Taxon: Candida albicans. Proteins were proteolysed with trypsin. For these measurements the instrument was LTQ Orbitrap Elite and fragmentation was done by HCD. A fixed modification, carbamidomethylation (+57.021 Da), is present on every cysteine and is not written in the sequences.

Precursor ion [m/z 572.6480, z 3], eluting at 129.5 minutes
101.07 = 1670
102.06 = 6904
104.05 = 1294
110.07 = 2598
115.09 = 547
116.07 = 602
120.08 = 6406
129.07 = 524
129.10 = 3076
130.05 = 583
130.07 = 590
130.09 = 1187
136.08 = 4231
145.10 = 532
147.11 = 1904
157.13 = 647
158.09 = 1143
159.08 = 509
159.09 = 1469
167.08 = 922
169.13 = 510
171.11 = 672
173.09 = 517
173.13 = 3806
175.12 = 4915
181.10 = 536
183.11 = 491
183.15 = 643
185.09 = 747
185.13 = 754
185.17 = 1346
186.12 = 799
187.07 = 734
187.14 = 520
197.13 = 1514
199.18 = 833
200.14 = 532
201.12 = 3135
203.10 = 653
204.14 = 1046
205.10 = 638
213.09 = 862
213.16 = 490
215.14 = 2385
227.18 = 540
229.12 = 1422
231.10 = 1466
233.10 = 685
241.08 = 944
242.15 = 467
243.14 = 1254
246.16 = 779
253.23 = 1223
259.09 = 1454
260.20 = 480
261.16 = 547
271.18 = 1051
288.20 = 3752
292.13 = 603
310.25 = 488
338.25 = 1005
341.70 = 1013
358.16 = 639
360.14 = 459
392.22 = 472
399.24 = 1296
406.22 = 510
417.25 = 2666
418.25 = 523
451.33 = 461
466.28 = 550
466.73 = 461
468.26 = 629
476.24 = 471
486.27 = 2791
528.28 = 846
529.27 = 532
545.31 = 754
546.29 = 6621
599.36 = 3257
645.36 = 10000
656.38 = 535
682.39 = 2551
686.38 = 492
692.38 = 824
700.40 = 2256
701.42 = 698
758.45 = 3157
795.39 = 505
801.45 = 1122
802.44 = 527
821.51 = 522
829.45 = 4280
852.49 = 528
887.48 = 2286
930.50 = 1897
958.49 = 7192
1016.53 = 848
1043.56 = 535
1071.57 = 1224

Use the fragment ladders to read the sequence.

For precursor m/z 572.6480 and charge 3+: neutral mass 1714.922 Da.

y series, read from the C-terminus, beginning at water plus a proton (19.018):
y1 175.12: +156.10 = R
y2 288.20: +113.08 = L/I
y3 417.25: +129.05 = E
y4 546.29: +129.04 = E
y5 645.36: +99.07 = V
y6 758.45: +113.09 = L/I
y7 887.48: +129.03 = E
y8 1016.53: +129.05 = E
MH+ - last y ion: 699.40 = a gap of unknown composition

Here is the b series, read from the N-terminus and starting from a proton (1.007):
b(n) 399.24: +398.23 = a gap of unknown composition
b(n) 486.27: +87.03 = S
b(n) 599.36: +113.09 = L/I
b(n) 700.40: +101.04 = T
b(n) 829.45: +129.05 = E
b(n) 958.49: +129.04 = E
b(n) 1071.57: +113.08 = L/I

These steps get as far as <gap 398.23>SLTEELVEELR, leaving the gaps open. L stands for leucine or isoleucine, which have the same mass.

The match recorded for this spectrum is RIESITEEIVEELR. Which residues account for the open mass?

398.23: RIE, 398.228 by calculation
Its calculated mass is 1714.910 Da, and the precursor gives 1714.922.

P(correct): 0.99
Matched peaks: 102.06 -> immonium E, 158.09 -> y1-NH3, 173.13 -> int SI-CO, 175.12 -> y1, 183.11 -> int SI-H2O, 185.17 -> int IV-CO, 187.14 -> int IT-CO, 197.13 -> int IT-H2O, 201.12 -> int SI, 203.10 -> int TE-CO, 213.09 -> int TE-H2O, 213.16 -> int IV, 215.14 -> int IT, 229.12 -> int VE, 231.10 -> int TE, 241.08 -> int EE-H2O, 243.14 -> int IE, 259.09 -> int EE, 271.18 -> y2-NH3, 288.20 -> y2, 341.70 -> b6-H2O++, 358.16 -> int VEE, 360.14 -> int TEE, 399.24 -> b3, 406.22 -> b7-H2O++, 417.25 -> y3, 468.26 -> b4-H2O, 486.27 -> b4, 528.28 -> y4-H2O, 529.27 -> y4-NH3, 546.29 -> y4, 599.36 -> b5, 645.36 -> y5, 682.39 -> b6-H2O, 700.40 -> b6, 758.45 -> y6, 801.45 -> a7, 829.45 -> b7, 887.48 -> y7, 930.50 -> a8, 958.49 -> b8, 1016.53 -> y8, 1071.57 -> b9